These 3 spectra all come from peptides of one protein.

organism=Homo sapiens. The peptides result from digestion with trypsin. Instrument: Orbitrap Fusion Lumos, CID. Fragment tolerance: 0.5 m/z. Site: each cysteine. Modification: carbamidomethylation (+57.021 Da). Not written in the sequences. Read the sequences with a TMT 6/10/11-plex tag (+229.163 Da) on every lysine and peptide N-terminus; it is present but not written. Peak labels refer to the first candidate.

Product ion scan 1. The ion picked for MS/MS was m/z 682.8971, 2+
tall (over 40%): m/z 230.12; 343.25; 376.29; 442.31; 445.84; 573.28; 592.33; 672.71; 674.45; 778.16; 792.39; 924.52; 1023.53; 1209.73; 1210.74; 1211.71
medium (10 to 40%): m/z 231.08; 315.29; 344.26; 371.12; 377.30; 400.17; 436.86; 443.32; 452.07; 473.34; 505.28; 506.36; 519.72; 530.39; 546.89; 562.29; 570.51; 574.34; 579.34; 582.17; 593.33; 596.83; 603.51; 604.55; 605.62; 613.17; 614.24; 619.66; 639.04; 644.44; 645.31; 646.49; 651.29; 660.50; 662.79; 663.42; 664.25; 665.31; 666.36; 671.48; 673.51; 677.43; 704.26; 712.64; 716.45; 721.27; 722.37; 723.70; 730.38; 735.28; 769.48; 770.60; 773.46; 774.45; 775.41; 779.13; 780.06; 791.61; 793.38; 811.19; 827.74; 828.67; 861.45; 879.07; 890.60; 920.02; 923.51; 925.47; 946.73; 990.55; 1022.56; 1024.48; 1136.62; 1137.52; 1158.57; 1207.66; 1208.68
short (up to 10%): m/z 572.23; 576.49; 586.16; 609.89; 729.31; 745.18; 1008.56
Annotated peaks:
376.29,y1
792.39,y5
573.28,b3
343.25,b1
592.33,y3
442.31,b2
923.51,y6
1022.56,y7
773.46,b5
721.27,y4
315.29,a1
644.44,b4
377.30,y1 13C
505.28,y2
Best match: LVMAESEK (firm)

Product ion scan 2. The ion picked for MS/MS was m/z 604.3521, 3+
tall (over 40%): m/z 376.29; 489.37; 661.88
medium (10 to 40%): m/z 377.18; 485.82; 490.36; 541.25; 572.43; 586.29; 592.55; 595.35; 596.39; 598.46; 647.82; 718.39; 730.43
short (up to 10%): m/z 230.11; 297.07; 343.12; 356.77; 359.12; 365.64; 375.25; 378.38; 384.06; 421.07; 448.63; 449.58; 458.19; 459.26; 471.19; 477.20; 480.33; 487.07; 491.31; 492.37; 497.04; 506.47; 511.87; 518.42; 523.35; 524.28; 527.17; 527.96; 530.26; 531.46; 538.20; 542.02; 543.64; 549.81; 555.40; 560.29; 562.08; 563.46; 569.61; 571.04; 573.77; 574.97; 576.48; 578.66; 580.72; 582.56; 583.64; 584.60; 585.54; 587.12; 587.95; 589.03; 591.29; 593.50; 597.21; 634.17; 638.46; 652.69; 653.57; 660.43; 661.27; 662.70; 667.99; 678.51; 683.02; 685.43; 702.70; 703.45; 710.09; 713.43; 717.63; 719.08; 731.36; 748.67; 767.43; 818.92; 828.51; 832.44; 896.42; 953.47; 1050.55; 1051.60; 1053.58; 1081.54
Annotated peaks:
661.88,b10++
489.37,y2
376.29,y1
541.25,b8++
718.39,b11++
598.46,precursor-H2O+++
377.18,y1 13C
490.36,y2 13C
730.43,y4
477.20,b7++
448.63,b6++
896.42,b6
767.43,b5
1081.54,b8
638.46,b4
731.36,y4 13C
953.47,b7
480.33,b2
Best match: IHGTEEGQQILK (firm)

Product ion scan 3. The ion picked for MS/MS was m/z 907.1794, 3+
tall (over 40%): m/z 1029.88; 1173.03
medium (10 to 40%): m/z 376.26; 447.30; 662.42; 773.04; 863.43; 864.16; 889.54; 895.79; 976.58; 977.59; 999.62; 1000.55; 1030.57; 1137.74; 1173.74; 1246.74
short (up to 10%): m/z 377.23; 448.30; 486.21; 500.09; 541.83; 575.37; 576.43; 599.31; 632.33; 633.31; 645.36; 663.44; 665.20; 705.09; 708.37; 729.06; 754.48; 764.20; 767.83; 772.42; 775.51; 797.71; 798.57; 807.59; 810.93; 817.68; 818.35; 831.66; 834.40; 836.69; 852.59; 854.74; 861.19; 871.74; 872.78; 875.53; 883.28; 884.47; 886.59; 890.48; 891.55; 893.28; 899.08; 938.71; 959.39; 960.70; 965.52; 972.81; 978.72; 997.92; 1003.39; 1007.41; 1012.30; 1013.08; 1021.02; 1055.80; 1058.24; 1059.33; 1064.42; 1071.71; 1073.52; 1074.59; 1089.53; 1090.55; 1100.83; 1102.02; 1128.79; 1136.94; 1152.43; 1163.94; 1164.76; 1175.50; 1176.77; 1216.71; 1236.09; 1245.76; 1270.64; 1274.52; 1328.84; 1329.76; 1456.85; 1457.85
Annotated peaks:
1029.88,b17++
1173.03,b20++
447.30,y2
662.42,y4
376.26,y1
976.58,y7
889.54,y6
863.43,b14-H2O++
977.59,y7 13C
1246.74,y10-NH3
999.62,b7
772.42,b12++
665.20,b10++
663.44,y4 13C
1073.52,b18++
886.59,b6
575.37,y3
890.48,y6 13C
448.30,y2 13C
1456.85,b11
1328.84,b10
775.51,y5
632.33,y10++
599.31,b3
645.36,y4-NH3
1176.77,y9
486.21,b2
576.43,y3 13C
377.23,y1 13C
Best match: QQLSSLITDLQSSISNLSQAK (firm)

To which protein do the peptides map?
Nuclear mitotic apparatus protein 1 (NUMA1, Q14980).